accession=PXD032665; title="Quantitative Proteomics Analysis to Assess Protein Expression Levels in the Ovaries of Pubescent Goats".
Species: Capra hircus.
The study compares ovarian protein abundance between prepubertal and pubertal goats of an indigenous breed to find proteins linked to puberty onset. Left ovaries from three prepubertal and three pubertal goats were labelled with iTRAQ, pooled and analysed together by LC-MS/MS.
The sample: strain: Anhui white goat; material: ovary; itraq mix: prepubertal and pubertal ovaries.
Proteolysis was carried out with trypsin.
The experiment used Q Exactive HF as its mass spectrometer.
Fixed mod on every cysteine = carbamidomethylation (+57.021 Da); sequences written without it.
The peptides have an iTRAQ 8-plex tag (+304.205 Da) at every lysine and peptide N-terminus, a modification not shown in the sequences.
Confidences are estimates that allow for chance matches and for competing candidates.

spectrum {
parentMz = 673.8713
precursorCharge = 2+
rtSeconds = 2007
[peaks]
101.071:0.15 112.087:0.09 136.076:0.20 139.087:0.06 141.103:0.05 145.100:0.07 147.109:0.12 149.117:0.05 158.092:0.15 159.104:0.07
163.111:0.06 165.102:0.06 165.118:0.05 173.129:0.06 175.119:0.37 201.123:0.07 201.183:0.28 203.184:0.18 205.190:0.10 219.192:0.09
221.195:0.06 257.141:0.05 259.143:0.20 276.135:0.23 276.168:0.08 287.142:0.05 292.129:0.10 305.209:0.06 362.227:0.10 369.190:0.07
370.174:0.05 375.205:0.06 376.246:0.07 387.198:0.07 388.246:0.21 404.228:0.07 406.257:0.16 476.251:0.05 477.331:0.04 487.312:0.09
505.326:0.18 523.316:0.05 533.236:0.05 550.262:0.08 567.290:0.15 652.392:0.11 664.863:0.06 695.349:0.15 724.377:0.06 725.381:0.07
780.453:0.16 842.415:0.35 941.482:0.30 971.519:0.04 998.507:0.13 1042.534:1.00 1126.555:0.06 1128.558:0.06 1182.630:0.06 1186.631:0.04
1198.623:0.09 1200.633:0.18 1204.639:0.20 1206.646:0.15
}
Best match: TVFQYQTR
Match probability: 99%
Formula: C54[13C]7H95N16[15N]O17 | Calculated monoisotopic mass: 1345.7297 Da | Cleavages seen: 7 of 7 | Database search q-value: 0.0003 | Residues whose order the peaks leave open: none
Explained peaks: 175.119 = y1, 276.168 = y2, 404.228 = y3, 567.290 = y4, 695.349 = y5, 842.415 = y6, 941.482 = y7, 406.257 = b1, 505.326 = b2, 652.392 = b3, 780.453 = b4, 158.092 = y1-NH3, 259.143 = y2-NH3, 387.198 = y3-NH3, 550.262 = y4-NH3, 487.312 = b2-H2O, 477.331 = a2, 664.863 = prec-H2O++, 375.205 = int. VFQ, 101.071 = Imm-Q, 112.087 = Imm-R-NH3, 136.076 = Imm-Y